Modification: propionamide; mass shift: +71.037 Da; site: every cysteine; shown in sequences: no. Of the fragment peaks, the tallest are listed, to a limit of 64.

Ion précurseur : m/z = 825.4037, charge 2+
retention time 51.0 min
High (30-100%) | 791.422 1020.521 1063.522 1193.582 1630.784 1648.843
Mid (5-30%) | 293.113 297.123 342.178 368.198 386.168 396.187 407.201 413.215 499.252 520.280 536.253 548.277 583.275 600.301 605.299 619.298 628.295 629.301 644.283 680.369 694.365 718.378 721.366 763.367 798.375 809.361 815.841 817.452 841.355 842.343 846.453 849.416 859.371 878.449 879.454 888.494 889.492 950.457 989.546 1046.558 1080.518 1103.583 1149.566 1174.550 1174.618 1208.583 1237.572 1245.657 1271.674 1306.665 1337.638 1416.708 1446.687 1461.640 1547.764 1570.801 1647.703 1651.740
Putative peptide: QGQVCGQSPPFQFR
Estimated probability: 90%
Lower-ranked matches: n/a
PTMs: only the fixed ones
Formula: C72H108N22O21S
Calculated monoisotopic mass: 1648.7780 Da
Precursor error: +9.0 ppm
Intensity explained: 28%
Bonds covered: 6 of 13
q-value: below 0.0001
Protein's organism: Homo sapiens
Ions assigned: 297.123 -> b3-NH3 | 342.178 -> int PPF | 396.187 -> b4-NH3 | 413.215 -> b4 | 619.298 -> y10^2 | 644.283 -> b6 | 694.365 -> y5 | 791.422 -> y6 | 841.355 -> b8-H2O | 842.343 -> b8-NH3 | 859.371 -> b8 | 878.449 -> y7 | 1063.522 -> y9 | 1237.572 -> y10 | 1446.687 -> y12-H2O

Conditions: Organism of origin: Homo sapiens. Experimental condition: material: cerebral cortex; clinical group: Alzheimer disease; extract: sarkosyl-insoluble fraction. The digesting enzyme was trypsin. The mass spectrometer was timsTOF Pro.